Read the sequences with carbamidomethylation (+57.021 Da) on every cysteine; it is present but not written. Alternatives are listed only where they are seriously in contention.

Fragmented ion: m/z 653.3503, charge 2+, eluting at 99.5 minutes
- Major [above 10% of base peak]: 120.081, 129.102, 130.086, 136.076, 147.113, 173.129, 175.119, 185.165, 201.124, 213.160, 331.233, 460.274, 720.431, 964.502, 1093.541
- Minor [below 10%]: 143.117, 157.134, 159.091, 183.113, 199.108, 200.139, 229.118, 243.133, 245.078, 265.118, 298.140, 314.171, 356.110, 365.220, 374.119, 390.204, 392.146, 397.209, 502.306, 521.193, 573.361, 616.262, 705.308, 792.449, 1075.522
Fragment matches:
147.113: y1 +K
331.233: y3 +AL
460.274: y4 +E
573.361: y5 +I
720.431: y6 +F
964.502: y8 +DE
1093.541: y9 +E
213.160: b2 +LV
129.102: y1-H2O
130.086: y1-NH3
1075.522: y9-H2O
185.165: a2
201.124: VE-CO internal
229.118: VE internal
243.133: IE internal
245.078: ED internal
314.171: IEA internal
356.110: EDE-H2O internal
374.119: EDE internal
390.204: EFI internal
392.146: DEF internal
120.081: Imm-F
Peptide matches:
1. LVEDEFIEALK: 99%
Mods: none
Calculated monoisotopic mass: 1304.6864 Da
Precursor mass error: -0.3 ppm

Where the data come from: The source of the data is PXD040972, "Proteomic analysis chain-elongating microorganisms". Recorded for this sample: organism: Clostridium kluyveri-dominated enrichment culture; material: cell pellet; medium: mineral medium. Proteolytic enzyme: trypsin. Setup: Q Exactive, HCD.